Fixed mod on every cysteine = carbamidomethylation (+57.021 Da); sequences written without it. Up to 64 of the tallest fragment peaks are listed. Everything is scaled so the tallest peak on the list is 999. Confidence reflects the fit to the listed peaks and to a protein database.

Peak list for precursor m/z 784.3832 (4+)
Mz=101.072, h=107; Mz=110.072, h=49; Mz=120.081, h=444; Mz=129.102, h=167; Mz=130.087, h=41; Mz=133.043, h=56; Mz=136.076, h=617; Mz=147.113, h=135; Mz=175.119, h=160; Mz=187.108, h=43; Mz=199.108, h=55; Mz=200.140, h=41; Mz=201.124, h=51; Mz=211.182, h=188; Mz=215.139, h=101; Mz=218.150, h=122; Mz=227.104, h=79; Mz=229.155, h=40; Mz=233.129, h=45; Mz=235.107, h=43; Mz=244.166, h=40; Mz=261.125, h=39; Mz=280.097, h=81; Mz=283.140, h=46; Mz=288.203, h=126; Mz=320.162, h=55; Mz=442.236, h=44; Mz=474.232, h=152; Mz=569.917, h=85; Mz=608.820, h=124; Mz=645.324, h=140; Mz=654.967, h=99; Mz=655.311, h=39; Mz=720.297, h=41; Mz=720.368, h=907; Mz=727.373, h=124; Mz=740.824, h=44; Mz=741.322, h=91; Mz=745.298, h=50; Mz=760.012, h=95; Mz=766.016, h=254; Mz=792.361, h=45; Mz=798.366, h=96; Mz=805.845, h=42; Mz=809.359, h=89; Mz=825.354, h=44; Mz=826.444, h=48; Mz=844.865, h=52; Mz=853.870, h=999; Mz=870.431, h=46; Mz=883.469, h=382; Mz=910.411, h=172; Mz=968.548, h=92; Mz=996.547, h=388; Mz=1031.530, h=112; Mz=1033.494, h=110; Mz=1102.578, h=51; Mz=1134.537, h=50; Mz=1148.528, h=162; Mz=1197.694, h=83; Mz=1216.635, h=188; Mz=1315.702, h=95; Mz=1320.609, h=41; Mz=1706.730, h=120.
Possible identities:
- SALRSPDVGLYGVIPECGETYHSDLAEAK (99%)
PTMs: only the fixed ones; Formula: C136H212N36O47S; Error: +0.3 ppm; Intensity explained: 54%; Protein match: Ras GTPase-activating-like protein IQGAP1 (IQGAP1, P46940); Residues: 644-672; Taxon: Homo sapiens; Precursor neutral mass: 3133.504 Da; Order not shown by the fragments: S1-D7, Y11-G12, P15-E16, G18-E19, H22-E27
Labelled peaks: y1 = 147.113 | y2 = 218.150 | y8 = 870.431 | y9 = 1033.494 | y10 = 1134.537 | y12 = 1320.609 | y13^2 = 740.824 | y15 = 1706.730 | y15^2 = 853.870 | y16^2 = 910.411 | b7 = 727.373 | b8 = 826.444 | b9 = 883.469 | b9^2 = 442.236 | b10 = 996.547 | b12 = 1216.635 | b12^2 = 608.820 | b13 = 1315.702 | y1-18 = 129.102 | y1-17 = 130.087 | y2-18 = 200.140 | y2-17 = 201.124 | y15-18^2 = 844.865 | a3 = 244.166 | a10 = 968.548 | internal PE-28 = 199.108 | internal PE = 227.104 | internal YGV = 320.162 | internal PDVGLY = 645.324 | immonium H = 110.072 | immonium C(cam) = 133.043 | immonium Y = 136.076

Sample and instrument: The specimen is from Homo sapiens. Fragmentation | HCD.